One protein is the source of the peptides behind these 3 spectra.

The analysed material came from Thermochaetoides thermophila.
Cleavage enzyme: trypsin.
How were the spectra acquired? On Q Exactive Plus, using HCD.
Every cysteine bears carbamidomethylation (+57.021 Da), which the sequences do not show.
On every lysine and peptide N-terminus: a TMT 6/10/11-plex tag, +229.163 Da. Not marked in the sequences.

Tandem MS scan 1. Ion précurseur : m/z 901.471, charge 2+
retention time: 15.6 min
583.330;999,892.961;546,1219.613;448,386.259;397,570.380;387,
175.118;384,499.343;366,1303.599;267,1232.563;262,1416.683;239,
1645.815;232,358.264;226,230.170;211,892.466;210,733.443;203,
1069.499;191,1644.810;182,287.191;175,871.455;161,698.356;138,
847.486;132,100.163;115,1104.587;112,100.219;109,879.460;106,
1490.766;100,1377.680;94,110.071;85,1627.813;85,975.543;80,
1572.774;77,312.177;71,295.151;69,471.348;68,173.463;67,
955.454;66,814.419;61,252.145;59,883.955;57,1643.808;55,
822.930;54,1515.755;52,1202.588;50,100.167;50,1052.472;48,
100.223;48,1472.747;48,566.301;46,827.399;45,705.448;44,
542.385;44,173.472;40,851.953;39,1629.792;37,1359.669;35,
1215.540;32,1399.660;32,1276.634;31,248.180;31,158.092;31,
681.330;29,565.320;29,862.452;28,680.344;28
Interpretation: GVLAYNQEDGTLHR
Confidence: almost certain
Peak annotations:
583.330;999 <y5>,892.961;546 <precursor-NH3++>,1219.613;448 <b9>,386.259;397 <b2>,570.380;387 <b4>,
175.118;384 <y1>,499.343;366 <b3>,1303.599;267 <y11>,1232.563;262 <y10>,1416.683;239 <y12>,
1645.815;232 <unassigned>,358.264;226 <a2>,230.170;211 <tag ion>,892.466;210 <precursor-H2O++>,733.443;203 <b5>,
1069.499;191 <y9>,1644.810;182 <unassigned>,287.191;175 <b1>,871.455;161 <unassigned>,698.356;138 <y6>,
847.486;132 <b6>,100.163;115 <unassigned>,1104.587;112 <b8>,100.219;109 <unassigned>,879.460;106 <unassigned>,
1490.766;100 <b12>,1377.680;94 <b11>,110.071;85 <immonium H>,1627.813;85 <b13>,975.543;80 <b7>,
1572.774;77 <unassigned>,312.177;71 <y2>,295.151;69 <y2-NH3>,471.348;68 <a3>,173.463;67 <unassigned>,
955.454;66 <y8>,814.419;61 <b13++>,252.145;59 <unassigned>,883.955;57 <unassigned>,1643.808;55 <unassigned>,
822.930;54 <unassigned>,1515.755;52 <y13>,1202.588;50 <b9-NH3>,100.167;50 <unassigned>,1052.472;48 <y9-NH3>,
100.223;48 <unassigned>,1472.747;48 <b12-H2O>,566.301;46 <y5-NH3>,827.399;45 <y7>,705.448;44 <a5>,
542.385;44 <a4>,173.472;40 <unassigned>,851.953;39 <unassigned>,1629.792;37 <unassigned>,1359.669;35 <b11-H2O>,
1215.540;32 <y10-NH3>,1399.660;32 <y12-NH3>,1276.634;31 <b10>,248.180;31 <unassigned>,158.092;31 <y1-NH3>,
681.330;29 <y6-NH3>,565.320;29 <y5-H2O>,862.452;28 <unassigned>,680.344;28 <y6-H2O>

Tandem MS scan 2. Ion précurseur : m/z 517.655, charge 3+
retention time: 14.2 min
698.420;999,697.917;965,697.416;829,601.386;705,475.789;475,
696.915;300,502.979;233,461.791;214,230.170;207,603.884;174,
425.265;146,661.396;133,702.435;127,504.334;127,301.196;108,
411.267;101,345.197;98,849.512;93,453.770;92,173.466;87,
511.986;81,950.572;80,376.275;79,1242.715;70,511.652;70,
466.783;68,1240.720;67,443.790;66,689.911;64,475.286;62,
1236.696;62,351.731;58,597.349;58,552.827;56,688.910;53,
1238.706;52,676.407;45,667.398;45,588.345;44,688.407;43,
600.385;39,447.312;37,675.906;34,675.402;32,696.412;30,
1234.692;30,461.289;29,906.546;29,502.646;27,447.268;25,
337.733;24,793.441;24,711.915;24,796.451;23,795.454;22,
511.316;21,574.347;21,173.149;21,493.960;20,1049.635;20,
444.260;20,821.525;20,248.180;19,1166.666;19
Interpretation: DKFTPGAK
Confidence: almost certain
Peak annotations:
698.420;999 <unassigned>,697.917;965 <unassigned>,697.416;829 <unassigned>,601.386;705 <y4>,475.789;475 <b4++>,
696.915;300 <unassigned>,502.979;233 <unassigned>,461.791;214 <unassigned>,230.170;207 <tag ion>,603.884;174 <y7++>,
425.265;146 <b3++>,661.396;133 <unassigned>,702.435;127 <y5>,504.334;127 <y3>,301.196;108 <y4++>,
411.267;101 <unassigned>,345.197;98 <b1>,849.512;93 <unassigned>,453.770;92 <unassigned>,173.466;87 <unassigned>,
511.986;81 <precursor-H2O+++ iso1>,950.572;80 <b4>,376.275;79 <y1>,1242.715;70 <unassigned>,511.652;70 <precursor-H2O+++>,
466.783;68 <b4-H2O++>,1240.720;67 <unassigned>,443.790;66 <unassigned>,689.911;64 <unassigned>,475.286;62 <unassigned>,
1236.696;62 <unassigned>,351.731;58 <b2++>,597.349;58 <unassigned>,552.827;56 <b6++>,688.910;53 <unassigned>,
1238.706;52 <unassigned>,676.407;45 <unassigned>,667.398;45 <unassigned>,588.345;44 <b7++>,688.407;43 <unassigned>,
600.385;39 <unassigned>,447.312;37 <y2>,675.906;34 <unassigned>,675.402;32 <unassigned>,696.412;30 <unassigned>,
1234.692;30 <unassigned>,461.289;29 <unassigned>,906.546;29 <unassigned>,502.646;27 <unassigned>,447.268;25 <unassigned>,
337.733;24 <unassigned>,793.441;24 <unassigned>,711.915;24 <unassigned>,796.451;23 <unassigned>,795.454;22 <unassigned>,
511.316;21 <unassigned>,574.347;21 <unassigned>,173.149;21 <unassigned>,493.960;20 <unassigned>,1049.635;20 <unassigned>,
444.260;20 <unassigned>,821.525;20 <a3>,248.180;19 <unassigned>,1166.666;19 <unassigned>

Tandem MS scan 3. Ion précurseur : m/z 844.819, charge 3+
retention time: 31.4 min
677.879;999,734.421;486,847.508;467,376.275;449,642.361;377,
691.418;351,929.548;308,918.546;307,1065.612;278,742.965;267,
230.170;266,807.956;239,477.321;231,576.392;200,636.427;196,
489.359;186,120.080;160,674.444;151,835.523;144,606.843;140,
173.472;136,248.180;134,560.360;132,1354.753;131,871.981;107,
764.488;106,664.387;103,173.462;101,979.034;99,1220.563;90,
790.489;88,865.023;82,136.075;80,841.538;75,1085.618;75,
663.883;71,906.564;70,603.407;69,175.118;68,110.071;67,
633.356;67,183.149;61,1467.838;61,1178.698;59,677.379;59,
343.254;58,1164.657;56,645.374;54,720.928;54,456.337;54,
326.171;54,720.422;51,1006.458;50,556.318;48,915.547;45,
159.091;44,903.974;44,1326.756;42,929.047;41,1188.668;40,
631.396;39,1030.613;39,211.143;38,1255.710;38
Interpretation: ERLPGISETAAIFAGVDVTK
Confidence: almost certain
Peak annotations:
677.879;999 <b11++>,734.421;486 <b12++>,847.508;467 <y6>,376.275;449 <y1>,642.361;377 <b10++>,
691.418;351 <y4>,929.548;308 <unassigned>,918.546;307 <y7>,1065.612;278 <y8>,742.965;267 <unassigned>,
230.170;266 <tag ion>,807.956;239 <b13++>,477.321;231 <y2>,576.392;200 <y3>,636.427;196 <unassigned>,
489.359;186 <unassigned>,120.080;160 <immonium F>,674.444;151 <unassigned>,835.523;144 <unassigned>,606.843;140 <b9++>,
173.472;136 <unassigned>,248.180;134 <unassigned>,560.360;132 <unassigned>,1354.753;131 <b11>,871.981;107 <b15++>,
764.488;106 <unassigned>,664.387;103 <unassigned>,173.462;101 <unassigned>,979.034;99 <b17++>,1220.563;90 <unassigned>,
790.489;88 <y5>,865.023;82 <unassigned>,136.075;80 <unassigned>,841.538;75 <unassigned>,1085.618;75 <unassigned>,
663.883;71 <unassigned>,906.564;70 <unassigned>,603.407;69 <unassigned>,175.118;68 <unassigned>,110.071;67 <unassigned>,
633.356;67 <b10-H2O++>,183.149;61 <int. LP-CO>,1467.838;61 <b12>,1178.698;59 <y9>,677.379;59 <unassigned>,
343.254;58 <unassigned>,1164.657;56 <unassigned>,645.374;54 <unassigned>,720.928;54 <unassigned>,456.337;54 <unassigned>,
326.171;54 <unassigned>,720.422;51 <unassigned>,1006.458;50 <unassigned>,556.318;48 <b8++>,915.547;45 <unassigned>,
159.091;44 <unassigned>,903.974;44 <unassigned>,1326.756;42 <a11>,929.047;41 <unassigned>,1188.668;40 <unassigned>,
631.396;39 <unassigned>,1030.613;39 <unassigned>,211.143;38 <int. LP>,1255.710;38 <unassigned>

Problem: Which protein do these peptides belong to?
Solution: Succinate dehydrogenase [ubiquinone] flavoprotein subunit, mitochondrial (CTHT_0057970, G0SCP6, Chaetomium thermophilum).

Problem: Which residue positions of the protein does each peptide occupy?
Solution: GVLAYNQEDGTLHR (234-247), ERLPGISETAAIFAGVDVTK (379-398), DKFTPGAK (475-482).

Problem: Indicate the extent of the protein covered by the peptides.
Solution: Residues covered: 42; residues in the protein: 649; coverage: 6%.